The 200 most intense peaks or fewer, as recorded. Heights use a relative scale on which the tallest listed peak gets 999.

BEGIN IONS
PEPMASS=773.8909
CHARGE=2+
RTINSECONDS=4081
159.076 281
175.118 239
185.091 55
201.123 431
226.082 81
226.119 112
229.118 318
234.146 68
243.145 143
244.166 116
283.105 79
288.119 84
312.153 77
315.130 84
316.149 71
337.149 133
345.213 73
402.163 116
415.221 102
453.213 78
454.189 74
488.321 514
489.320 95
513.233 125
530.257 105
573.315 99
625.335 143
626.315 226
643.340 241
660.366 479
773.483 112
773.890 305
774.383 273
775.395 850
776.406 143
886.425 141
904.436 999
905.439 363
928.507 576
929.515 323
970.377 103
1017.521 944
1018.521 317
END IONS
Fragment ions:
y8+	904.436
y9+	1017.521
y4+	488.321
y6+	660.366
int(TV)	201.123
y8+ isotope	905.439
int(DI)	229.118
y9+ isotope	1018.521
prec++	773.890
b2+	159.076
b6+	643.340
y1+	175.118
b6-NH3+	626.315
int(NK)	243.145
b6-H2O+	625.335
y8-H2O+	886.425
b5-NH3+	513.233
b4+	402.163
b5+	530.257
y10++	573.315
y4+ isotope	489.320
int(AEN)	315.130
b3+	288.119
Peptide matches:
1) SAENKLEN(+0.98)GDITVR (0.98)
Elemental formula: C63H107N19O26; Error: +2.4 ppm; Bond coverage: 8 of 13; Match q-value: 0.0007; Stretches of unproven order: S1-A2, E7-N8, G9-D10, I11-V13

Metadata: Hand-picked colonies rinsed in filtered seawater, collected on 0.2 µm filters and flash frozen; SDS protein extraction, tube-gel trypsin digestion; 4 h C18 nanoLC gradient on a Q Exactive HF, MS1 m/z 380-1280, data-dependent acquisition. The sample: organism: Trichodesmium; material: colonies of mixed morphology; setting: open ocean surface, subtropical Atlantic; extract: SDS protein extract, tryptic digest. enzyme=trypsin. The experiment used Q Exactive HF as its mass spectrometer.